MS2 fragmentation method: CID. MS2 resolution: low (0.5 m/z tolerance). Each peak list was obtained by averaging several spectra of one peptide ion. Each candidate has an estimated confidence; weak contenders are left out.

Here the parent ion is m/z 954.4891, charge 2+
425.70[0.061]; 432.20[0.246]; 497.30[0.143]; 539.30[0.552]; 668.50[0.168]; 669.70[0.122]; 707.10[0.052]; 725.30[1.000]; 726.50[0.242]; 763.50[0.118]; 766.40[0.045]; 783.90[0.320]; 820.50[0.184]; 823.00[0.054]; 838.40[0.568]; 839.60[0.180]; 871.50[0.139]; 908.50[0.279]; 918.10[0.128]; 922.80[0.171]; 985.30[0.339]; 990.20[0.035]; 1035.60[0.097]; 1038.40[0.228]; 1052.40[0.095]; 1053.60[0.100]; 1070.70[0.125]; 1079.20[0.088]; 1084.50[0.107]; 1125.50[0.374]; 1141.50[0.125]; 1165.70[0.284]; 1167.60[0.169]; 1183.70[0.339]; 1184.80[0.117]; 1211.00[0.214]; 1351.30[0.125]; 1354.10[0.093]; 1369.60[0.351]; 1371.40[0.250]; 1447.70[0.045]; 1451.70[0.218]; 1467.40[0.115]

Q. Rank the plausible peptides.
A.
1) DILVNDLSSIIGESYNR | confident

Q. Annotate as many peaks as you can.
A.
539.30 → y4
725.30 → y6
766.40 → b7-NH3
783.90 → y14^2
838.40 → y7
839.60 → y7 M+1
1038.40 → y9
1053.60 → b10-NH3
1070.70 → b10
1125.50 → y10
1165.70 → b11-H2O
1183.70 → b11
1184.80 → b11 M+1
1369.60 → b13

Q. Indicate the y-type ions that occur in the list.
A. y4, y6, y7, y9, y10 and y14.

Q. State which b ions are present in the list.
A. b10, b11 and b13.